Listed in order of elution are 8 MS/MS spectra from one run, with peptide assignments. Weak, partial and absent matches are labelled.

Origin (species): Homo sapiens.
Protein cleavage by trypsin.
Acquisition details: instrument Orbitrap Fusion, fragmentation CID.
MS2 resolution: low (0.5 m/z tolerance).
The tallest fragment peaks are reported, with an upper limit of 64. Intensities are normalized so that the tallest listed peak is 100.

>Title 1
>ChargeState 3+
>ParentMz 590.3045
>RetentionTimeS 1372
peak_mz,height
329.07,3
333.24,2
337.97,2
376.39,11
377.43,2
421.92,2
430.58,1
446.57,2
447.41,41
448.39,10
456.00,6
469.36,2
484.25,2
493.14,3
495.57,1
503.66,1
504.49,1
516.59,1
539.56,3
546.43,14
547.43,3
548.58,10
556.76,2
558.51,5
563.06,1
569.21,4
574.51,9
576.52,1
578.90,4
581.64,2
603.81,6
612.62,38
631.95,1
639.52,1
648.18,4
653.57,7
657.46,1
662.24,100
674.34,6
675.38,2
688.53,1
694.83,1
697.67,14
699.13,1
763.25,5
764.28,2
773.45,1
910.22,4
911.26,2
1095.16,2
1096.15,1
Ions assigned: {"376.39": "y1", "447.41": "y2", "546.43": "y3", "674.34": "y4", "337.97": "y4++", "569.21": "y8++", "763.25": "b5", "910.22": "b6", "456.00": "b6++", "484.25": "b7++", "548.58": "b8++", "612.62": "b9++", "662.24": "b10++", "697.67": "b11++", "377.43": "y1 iso1", "448.39": "y2 iso1", "547.43": "y3 iso1", "675.38": "y4 iso1", "764.28": "b5 iso1", "911.26": "b6 iso1"}
Proposed peptide: (tmt)-EGDTMM(ox)GQQVAK(tmt)
Assignment confidence: 0.90
Runners-up: (tmt)-EGDTM(ox)MGQQVAK(tmt) 0.05
Mods: a TMT 6/10/11-plex tag on the N-terminus, oxidation on M6 and a TMT 6/10/11-plex tag on K12; Formula: C67[13C]8H127N17[15N]2O25S2; Precursor error: +0.9 ppm; From protein: Prostaglandin reductase 1 (PTGR1, Q14914); Measured neutral mass: 1767.892 Da; Order taken from the database: E1-T4

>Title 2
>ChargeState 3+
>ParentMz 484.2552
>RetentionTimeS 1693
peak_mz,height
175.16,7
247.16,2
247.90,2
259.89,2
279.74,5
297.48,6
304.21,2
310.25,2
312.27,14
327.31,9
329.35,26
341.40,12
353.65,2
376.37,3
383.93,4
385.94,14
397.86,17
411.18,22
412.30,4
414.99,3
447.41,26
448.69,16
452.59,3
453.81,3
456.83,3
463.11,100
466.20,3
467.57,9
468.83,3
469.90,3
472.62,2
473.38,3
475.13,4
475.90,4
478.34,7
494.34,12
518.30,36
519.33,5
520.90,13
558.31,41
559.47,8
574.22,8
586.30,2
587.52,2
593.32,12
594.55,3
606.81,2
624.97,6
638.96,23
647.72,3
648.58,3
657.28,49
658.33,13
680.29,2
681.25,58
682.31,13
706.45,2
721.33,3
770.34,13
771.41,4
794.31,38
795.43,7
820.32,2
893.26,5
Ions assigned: {"175.16": "y1", "411.18": "y3", "558.31": "y4", "657.28": "y5", "329.35": "y5++", "770.34": "y6", "385.94": "y6++", "467.57": "y7++", "518.30": "b3", "681.25": "b4", "794.31": "b5", "397.86": "b5++", "447.41": "b6++", "520.90": "b7++", "638.96": "b9++", "312.27": "y2 or y7+++", "412.30": "y3 iso1", "519.33": "b3 iso1", "559.47": "y4 iso1", "658.33": "y5 iso1", "682.31": "b4 iso1", "771.41": "y6 iso1", "795.43": "b5 iso1"}
Proposed peptide: (tmt)-GC(cam)AYIVM(ox)VHR
Assignment confidence: 0.99
Mods: a TMT 6/10/11-plex tag on the N-terminus, carbamidomethylation on C2 and oxidation on M7; Formula: C60[13C]4H104N17[15N]O16S2; Precursor error: +1.0 ppm; From protein: SR-related and CTD-associated factor 4 (SCAF4, O95104); Measured neutral mass: 1449.744 Da; Order taken from the database: G1-A3, V8-H9

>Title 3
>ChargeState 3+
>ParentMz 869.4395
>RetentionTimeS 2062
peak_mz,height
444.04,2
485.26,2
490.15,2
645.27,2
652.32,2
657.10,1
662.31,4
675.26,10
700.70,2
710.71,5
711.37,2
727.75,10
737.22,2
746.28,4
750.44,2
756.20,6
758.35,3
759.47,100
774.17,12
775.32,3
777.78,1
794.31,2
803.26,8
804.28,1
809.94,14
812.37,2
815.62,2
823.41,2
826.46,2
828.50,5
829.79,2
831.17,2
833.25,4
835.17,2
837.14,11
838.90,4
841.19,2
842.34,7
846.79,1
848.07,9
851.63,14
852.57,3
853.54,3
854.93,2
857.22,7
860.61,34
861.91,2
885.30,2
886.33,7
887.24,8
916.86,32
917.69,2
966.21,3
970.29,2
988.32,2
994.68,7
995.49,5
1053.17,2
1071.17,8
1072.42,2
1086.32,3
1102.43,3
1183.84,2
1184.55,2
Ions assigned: {"759.47": "y11++", "809.94": "y12++", "860.61": "y13++", "916.86": "y14++", "1102.43": "y18++", "675.26": "b7", "774.17": "b8", "887.24": "b9", "988.32": "b10", "851.63": "y13-H2O++", "756.20": "b8-H2O", "775.32": "b8 iso1"}
Proposed peptide: (ac)-SSDASQGVITTPPPPSM(ox)PHK(tmt)ER
Assignment confidence: 0.90
Mods: acetylation on the N-terminus, oxidation on M17 and a TMT 6/10/11-plex tag on K20; Formula: C108[13C]4H181N30[15N]O38S; Precursor error: -1.6 ppm; From protein: Gamma-adducin (ADD3, Q9UEY8); Measured neutral mass: 2605.297 Da; Order taken from the database: S1-A4, S5-G7, P12-R22

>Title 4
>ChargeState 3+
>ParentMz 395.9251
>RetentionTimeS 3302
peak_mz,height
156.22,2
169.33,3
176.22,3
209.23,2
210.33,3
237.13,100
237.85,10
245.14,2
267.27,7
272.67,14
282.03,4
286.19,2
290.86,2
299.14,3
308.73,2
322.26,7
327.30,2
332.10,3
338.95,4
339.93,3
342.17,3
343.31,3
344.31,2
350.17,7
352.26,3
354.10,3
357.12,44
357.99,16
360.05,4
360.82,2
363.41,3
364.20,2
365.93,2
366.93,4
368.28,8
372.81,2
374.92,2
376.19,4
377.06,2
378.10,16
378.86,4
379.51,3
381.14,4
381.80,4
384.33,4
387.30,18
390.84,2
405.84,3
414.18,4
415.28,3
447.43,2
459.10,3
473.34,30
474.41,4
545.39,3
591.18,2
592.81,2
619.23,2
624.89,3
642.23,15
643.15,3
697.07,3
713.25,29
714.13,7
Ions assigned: {"376.19": "y1", "473.34": "y2", "237.13": "y2++", "272.67": "y3++", "642.23": "b4", "713.25": "b5", "357.12": "b5++", "474.41": "y2 iso1", "643.15": "b4 iso1", "714.13": "b5 iso1"}
Proposed peptide: (tmt)-IEGLAPK(tmt)
Assignment confidence: 0.60
Runners-up: another sequence or form 0.40
Measured neutral mass: 1184.753 Da

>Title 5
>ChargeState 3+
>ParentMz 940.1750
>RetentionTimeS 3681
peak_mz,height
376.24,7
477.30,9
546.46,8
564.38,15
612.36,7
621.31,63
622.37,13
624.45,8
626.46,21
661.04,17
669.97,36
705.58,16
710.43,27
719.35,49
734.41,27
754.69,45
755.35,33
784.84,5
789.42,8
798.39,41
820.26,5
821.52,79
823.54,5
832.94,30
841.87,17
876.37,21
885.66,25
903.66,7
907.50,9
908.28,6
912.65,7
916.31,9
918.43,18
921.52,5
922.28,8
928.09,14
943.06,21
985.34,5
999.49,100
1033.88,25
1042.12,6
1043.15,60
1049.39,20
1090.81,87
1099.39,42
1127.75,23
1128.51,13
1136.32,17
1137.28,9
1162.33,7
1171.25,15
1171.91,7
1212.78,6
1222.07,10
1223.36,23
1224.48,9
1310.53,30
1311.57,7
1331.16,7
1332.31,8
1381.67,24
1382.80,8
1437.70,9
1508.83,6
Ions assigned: {"376.24": "y1", "477.30": "y2", "564.38": "y3", "621.31": "y4", "734.41": "y5", "821.52": "y6", "1049.39": "y8", "612.36": "y10++", "1310.53": "y11", "1381.67": "y12", "784.84": "y14++", "669.97": "b9++", "1437.70": "b10", "719.35": "b10++", "1508.83": "b11", "754.69": "b11++", "798.39": "b12++", "841.87": "b13++", "885.66": "b14++", "943.06": "b15++", "999.49": "b16++", "1043.15": "b17++", "1099.39": "b18++", "1171.91": "b20++", "1222.07": "b21++", "789.42": "b12-H2O++", "832.94": "b13-H2O++", "876.37": "b14-H2O++", "1033.88": "b17-H2O++", "1090.81": "b18-H2O++", "626.46": "b8++ or b2-H2O", "622.37": "y4 iso1", "1311.57": "y11 iso1", "1382.80": "y12 iso1"}
Proposed peptide: (tmt)-K(tmt)GSSSSVC(cam)SVASSSDISLGSTK(tmt)
Assignment confidence: 0.99
Mods: a TMT 6/10/11-plex tag on the N-terminus, a TMT 6/10/11-plex tag on K1, carbamidomethylation on C8 and a TMT 6/10/11-plex tag on K22; Formula: C108[13C]12H207N28[15N]3O43S; Precursor error: +1.2 ppm; From protein: E3 ubiquitin-protein ligase HECTD1 (HECTD1, Q9ULT8); Measured neutral mass: 2817.503 Da; Order taken from the database: K1-C8

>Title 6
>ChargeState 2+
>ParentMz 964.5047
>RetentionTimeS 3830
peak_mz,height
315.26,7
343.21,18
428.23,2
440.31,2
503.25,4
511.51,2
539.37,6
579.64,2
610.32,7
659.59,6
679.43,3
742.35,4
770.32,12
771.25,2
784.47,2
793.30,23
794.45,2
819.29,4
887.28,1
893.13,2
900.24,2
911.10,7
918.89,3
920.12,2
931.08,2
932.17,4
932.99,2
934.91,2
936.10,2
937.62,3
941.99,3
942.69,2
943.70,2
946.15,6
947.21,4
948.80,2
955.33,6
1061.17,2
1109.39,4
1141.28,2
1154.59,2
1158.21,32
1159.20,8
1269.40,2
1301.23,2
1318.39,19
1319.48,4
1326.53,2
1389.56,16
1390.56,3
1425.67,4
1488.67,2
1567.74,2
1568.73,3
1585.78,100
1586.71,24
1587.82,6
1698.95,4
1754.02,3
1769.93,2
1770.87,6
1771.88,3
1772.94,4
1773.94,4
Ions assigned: {"503.25": "y5", "819.29": "y8", "1158.21": "y11", "579.64": "y11++", "1318.39": "y12", "1389.56": "y13", "1488.67": "y14", "1585.78": "y15", "793.30": "y15++", "343.21": "b1", "440.31": "b2", "539.37": "b3", "610.32": "b4", "770.32": "b5", "1109.39": "b8", "1326.53": "b10", "1425.67": "b11", "1754.02": "b15", "428.23": "y4-H2O", "1568.73": "y15-NH3", "315.26": "a1", "742.35": "a5", "955.33": "p-H2O++", "771.25": "b5 iso1", "1159.20": "y11 iso1", "1319.48": "y12 iso1", "1390.56": "y13 iso1", "1586.71": "y15 iso1"}
Proposed peptide: (tmt)-LPVAC(cam)PNQC(cam)GVGTVAR
Assignment confidence: 0.99
Mods: a TMT 6/10/11-plex tag on the N-terminus, carbamidomethylation on C5 and carbamidomethylation on C9; Formula: C78[13C]4H139N24[15N]O24S2; Precursor error: -1.2 ppm; From protein: TNF receptor-associated factor 4 (TRAF4, Q9BUZ4); Measured neutral mass: 1926.995 Da; Order taken from the database: P6-Q8, C9-G10, G12-A15

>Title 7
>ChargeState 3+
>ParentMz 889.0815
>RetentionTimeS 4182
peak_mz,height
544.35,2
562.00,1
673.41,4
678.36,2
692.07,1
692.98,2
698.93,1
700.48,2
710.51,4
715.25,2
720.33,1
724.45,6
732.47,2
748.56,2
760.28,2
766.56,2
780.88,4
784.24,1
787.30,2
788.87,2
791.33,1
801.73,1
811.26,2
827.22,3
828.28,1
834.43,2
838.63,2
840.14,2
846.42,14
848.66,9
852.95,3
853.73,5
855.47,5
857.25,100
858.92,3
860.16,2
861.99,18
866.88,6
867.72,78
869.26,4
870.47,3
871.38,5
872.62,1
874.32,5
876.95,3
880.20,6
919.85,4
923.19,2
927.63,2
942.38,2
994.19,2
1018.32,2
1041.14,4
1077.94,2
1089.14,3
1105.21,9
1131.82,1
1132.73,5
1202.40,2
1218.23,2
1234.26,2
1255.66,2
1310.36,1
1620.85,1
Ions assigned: {"827.22": "y7", "942.38": "y8", "1105.21": "y9", "874.32": "y15++", "1132.73": "y21++", "724.45": "b13++", "780.88": "b14++", "861.99": "b15++", "919.85": "b16++", "828.28": "y7 iso1"}
Proposed peptide: (tmt)-TATVGGAMM(ox)GSTHIYDMSTVM(ox)SR
Assignment confidence: 0.35
Runners-up: (tmt)-TATVGGAMM(ox)GSTHIYDM(ox)STVMSR 0.30; (tmt)-TATVGGAM(ox)MGSTHIYDMSTVM(ox)SR 0.10; (tmt)-TATVGGAM(ox)MGSTHIYDM(ox)STVMSR 0.10
From protein: Splicing factor 3B subunit 2 (SF3B2, Q13435); Measured neutral mass: 2664.223 Da

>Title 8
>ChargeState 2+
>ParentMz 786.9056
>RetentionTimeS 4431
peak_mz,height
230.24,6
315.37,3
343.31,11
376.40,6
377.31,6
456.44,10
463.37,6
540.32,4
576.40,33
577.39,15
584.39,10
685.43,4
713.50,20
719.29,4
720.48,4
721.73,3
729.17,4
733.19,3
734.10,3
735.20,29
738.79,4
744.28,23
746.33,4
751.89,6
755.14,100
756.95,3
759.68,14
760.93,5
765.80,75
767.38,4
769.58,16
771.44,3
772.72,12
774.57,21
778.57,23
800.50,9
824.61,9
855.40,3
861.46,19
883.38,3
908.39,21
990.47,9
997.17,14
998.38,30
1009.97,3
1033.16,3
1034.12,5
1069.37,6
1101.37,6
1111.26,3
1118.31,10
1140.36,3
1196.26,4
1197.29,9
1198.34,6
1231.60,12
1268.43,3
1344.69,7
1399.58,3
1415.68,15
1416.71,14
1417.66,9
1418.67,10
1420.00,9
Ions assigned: {"576.40": "y5", "540.32": "b2", "769.58": "b4", "577.39": "y5 iso1"}
Proposed peptide: (tmt)-FYTQLDAAQMR
Assignment confidence: 0.90
Mods: a TMT 6/10/11-plex tag on the N-terminus; Formula: C67[13C]4H110N17[15N]O20S; Precursor error: -0.2 ppm; From protein: PAN2-PAN3 deadenylation complex subunit PAN3 (PAN3, Q58A45); Measured neutral mass: 1571.797 Da; Order taken from the database: F1-Y2, T3-Q4, L5-D6, A7-R11